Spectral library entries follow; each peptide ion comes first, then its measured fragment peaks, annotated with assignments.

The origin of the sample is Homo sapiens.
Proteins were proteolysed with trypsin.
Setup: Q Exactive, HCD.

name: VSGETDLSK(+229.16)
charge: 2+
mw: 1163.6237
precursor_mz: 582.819
ms2:
  145.061: 7  # internal SG
  159.076: 3  # internal GE-CO
  159.113: 11  # a2
  169.097: 5  # b2-H2O
  175.119: 3
  187.071: 17  # internal GE
  187.108: 10  # b2
  195.076: 3
  201.124: 4  # internal LS
  213.087: 5  # internal ET-H2O
  217.082: 5  # internal TD
  226.119: 15  # b3-H2O
  230.170: 22  # intact tag
  231.098: 5  # internal ET
  244.129: 4  # b3
  246.108: 3
  248.180: 5
  256.092: 5  # internal SGE-H2O
  270.108: 4  # internal GET-H2O
  274.103: 14  # internal SGE
  288.118: 3  # internal GET
  328.113: 3
  345.176: 4
  357.140: 8
  375.151: 5  # internal SGET
  376.276: 39  # y1
  385.136: 4
  403.145: 3  # internal GETD
  462.306: 3
  463.308: 100  # y2
  472.168: 5
  490.178: 4
  551.309: 3
  558.382: 4  # y3-H2O
  576.392: 52  # y3
  691.418: 38  # y4
  792.466: 35  # y5
  921.512: 4  # y6
  978.530: 9  # y7
  1065.561: 5  # y8
Reliability: 0.99